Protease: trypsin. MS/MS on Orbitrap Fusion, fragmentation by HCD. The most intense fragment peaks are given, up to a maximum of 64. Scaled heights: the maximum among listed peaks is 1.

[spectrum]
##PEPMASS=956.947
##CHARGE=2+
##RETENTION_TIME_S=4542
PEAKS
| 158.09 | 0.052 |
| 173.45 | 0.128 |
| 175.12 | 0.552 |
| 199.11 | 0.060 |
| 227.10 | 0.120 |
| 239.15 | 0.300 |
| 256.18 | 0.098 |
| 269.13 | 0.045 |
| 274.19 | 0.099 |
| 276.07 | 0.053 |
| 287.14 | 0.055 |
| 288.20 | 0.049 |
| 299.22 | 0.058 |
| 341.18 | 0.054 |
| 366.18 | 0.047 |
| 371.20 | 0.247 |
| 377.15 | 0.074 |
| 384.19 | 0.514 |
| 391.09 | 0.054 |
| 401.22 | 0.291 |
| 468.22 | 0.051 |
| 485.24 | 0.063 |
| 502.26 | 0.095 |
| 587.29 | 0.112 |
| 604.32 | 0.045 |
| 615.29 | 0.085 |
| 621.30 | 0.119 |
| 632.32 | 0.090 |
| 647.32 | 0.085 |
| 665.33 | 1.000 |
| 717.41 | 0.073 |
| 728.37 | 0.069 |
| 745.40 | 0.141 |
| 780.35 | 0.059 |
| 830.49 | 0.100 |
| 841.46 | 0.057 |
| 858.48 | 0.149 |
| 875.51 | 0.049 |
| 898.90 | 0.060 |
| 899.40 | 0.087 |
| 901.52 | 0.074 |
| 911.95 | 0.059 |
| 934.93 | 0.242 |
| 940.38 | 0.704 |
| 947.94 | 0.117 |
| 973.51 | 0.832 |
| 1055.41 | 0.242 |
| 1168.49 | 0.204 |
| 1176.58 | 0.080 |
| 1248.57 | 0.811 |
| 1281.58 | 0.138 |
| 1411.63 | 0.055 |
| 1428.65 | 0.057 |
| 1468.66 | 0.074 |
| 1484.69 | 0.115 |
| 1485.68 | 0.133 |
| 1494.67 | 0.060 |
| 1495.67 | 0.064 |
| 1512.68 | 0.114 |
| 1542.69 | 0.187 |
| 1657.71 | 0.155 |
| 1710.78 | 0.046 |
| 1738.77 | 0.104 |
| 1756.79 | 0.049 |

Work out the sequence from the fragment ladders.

A precursor at m/z 956.947 with charge 2+ means a neutral mass of 1911.879 Da.

In the y series, reading runs from the C-terminus and begins at water plus a proton (19.018):
y1 175.12: +156.10 = R
y3 401.22: +226.10 = perhaps E + P (order unknown)
y4 502.26: +101.04 = T
y5 665.33: +163.07 = Y
y6 780.35: +115.02 = D
y7 940.38: +160.03 = C(+57.02)
y8 1055.41: +115.03 = D
y9 1168.49: +113.08 = L/I
y10 1281.58: +113.09 = L/I
y11 1428.65: +147.07 = F
y12 1485.68: +57.03 = G
y13 1542.69: +57.01 = G
y14 1657.71: +115.02 = D
The last y ion falls 255.18 short of MH+, which corresponds to perhaps R + V (order unknown)

b series | from N-terminus | start H+ (1.007):
b2 256.18: +255.17 = perhaps R + V (order unknown)
b3 371.20: +115.02 = D
b? 632.32: +261.12 = perhaps F + N (order unknown)
b? 745.40: +113.08 = L/I
b? 858.48: +113.08 = L/I
b? 973.51: +115.03 = D
b? 1248.57: +275.06 = perhaps C(+57.02) + D (order unknown)
b? 1411.63: +163.06 = Y
b? 1512.68: +101.05 = T
b? 1738.77: +226.09 = perhaps E + P (order unknown)
From the end of the b ladder to the whole peptide (MH+, less water): 156.11 = R

The steps fix [gap 255.17]DGGFLLDC(cam)DYT[gap 226.09]R, where a mass stands for residues that they leave open. I and L are not distinguished.

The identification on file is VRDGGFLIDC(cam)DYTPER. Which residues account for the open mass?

- VR: calculated 255.170, observed 255.17
- PE: calculated 226.095, observed 226.09
Calculated mass 1911.879 Da; observed 1911.879 Da.

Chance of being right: 0.99
Fragment assignments:
mz,ion
158.09,y1-NH3+
175.12,y1+
199.11,int. TP
227.10,int. PE
239.15,b2-NH3+
256.18,b2+
276.07,int. DC(cam)
287.14,y2-NH3+
371.20,b3+
377.15,int. DGGF
384.19,y3-NH3+
391.09,int. DC(cam)D
401.22,y3+
468.22,b5-NH3+
502.26,y4+
604.32,a6+
615.29,b6-NH3+
632.32,b6+
647.32,y5-H2O+
665.33,y5+
717.41,a7+
728.37,b7-NH3+
745.40,b7+
780.35,y6+
830.49,a8+
841.46,b8-NH3+
858.48,b8+
898.90,y15-NH3++
899.40,y15-NH3++ isotope
940.38,y7+
947.94,precursor-H2O++
973.51,b9+
1055.41,y8+
1168.49,y9+
1248.57,b11+
1281.58,y10+
1411.63,b12+
1428.65,y11+
1484.69,a13+
1485.68,y12+
1494.67,b13-H2O+
1495.67,b13-H2O+ isotope
1512.68,b13+
1542.69,y13+
1657.71,y14+
1710.78,a15+
1738.77,b15+